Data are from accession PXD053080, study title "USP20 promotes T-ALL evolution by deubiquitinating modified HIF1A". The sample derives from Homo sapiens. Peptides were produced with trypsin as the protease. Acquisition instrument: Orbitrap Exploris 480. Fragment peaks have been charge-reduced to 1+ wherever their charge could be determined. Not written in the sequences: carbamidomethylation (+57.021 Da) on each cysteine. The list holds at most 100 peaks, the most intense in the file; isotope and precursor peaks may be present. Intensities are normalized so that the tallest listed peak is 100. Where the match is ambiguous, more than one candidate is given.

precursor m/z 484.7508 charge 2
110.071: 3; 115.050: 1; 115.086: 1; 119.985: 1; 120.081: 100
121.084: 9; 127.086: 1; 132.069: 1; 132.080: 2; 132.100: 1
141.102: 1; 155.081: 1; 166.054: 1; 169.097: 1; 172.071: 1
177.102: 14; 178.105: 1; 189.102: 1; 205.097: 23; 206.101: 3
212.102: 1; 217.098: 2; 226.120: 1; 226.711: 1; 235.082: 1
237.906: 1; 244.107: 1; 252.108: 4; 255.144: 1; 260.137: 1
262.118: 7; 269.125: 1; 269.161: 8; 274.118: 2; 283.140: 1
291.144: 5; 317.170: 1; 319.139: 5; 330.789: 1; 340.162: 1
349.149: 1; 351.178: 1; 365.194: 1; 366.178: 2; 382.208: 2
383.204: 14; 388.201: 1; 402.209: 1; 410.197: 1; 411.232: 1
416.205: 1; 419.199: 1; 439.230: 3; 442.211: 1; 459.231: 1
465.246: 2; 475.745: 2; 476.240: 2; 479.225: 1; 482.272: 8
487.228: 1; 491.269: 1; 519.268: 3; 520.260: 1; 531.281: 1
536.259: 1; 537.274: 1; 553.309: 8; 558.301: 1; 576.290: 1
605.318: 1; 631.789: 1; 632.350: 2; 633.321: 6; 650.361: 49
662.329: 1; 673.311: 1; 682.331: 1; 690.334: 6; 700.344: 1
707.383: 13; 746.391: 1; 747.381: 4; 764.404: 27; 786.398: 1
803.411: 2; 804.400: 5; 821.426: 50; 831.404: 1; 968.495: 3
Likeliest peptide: FGGGPAVNHL
Confidence: confident
Modified residues: none
Formula: C44H65N13O12
Intensity explained: 89%
Bonds covered: 9 of 9
Protein: Ubiquitin carboxyl-terminal hydrolase 20 (USP20, Q9Y2K6)
Position in protein: 768-777
Organism: Homo sapiens
Neutral mass: 967.487 Da
Residues the ladder does not order: none
Fragment assignments: 110.07 (imm H), 115.05 (GG internal), 120.08 (imm F), 121.08 (imm F iso1), 127.09 (GP-CO internal), 132.10 (y1), 141.10 (PA-CO internal), 155.08 (GP internal), 169.10 (PA internal), 172.07 (GGG internal), 177.10 (a2), 178.11 (a2 iso1), 205.10 (b2), 206.10 (b2 iso1), 212.10 (GGP internal), 226.12 (GPA internal), 244.11 (b3-H2O), 252.11 (NH internal), 262.12 (b3), 269.13 (GGGP internal), 269.16 (y2), 283.14 (GGPA internal), 291.14 (a4), 317.17 (y6-NH3++), 319.14 (b4), 351.18 (VNH internal), 365.19 (y3-H2O), 366.18 (y3-NH3), 382.21 (PAVN internal), 383.20 (y3), 410.20 (b9-H2O++), 419.20 (b9++), 459.23 (a6), 465.25 (y4-NH3), 475.75 (precursor-H2O++), 476.24 (precursor-NH3++), 482.27 (y4), 487.23 (b6), 519.27 (PAVNH internal), 553.31 (y5), 650.36 (y6), 682.33 (b8-H2O), 700.34 (b8), 707.38 (y7), 747.38 (y8-NH3), 764.40 (y8), 804.40 (y9-NH3), 821.43 (y9), 968.50 (precursor)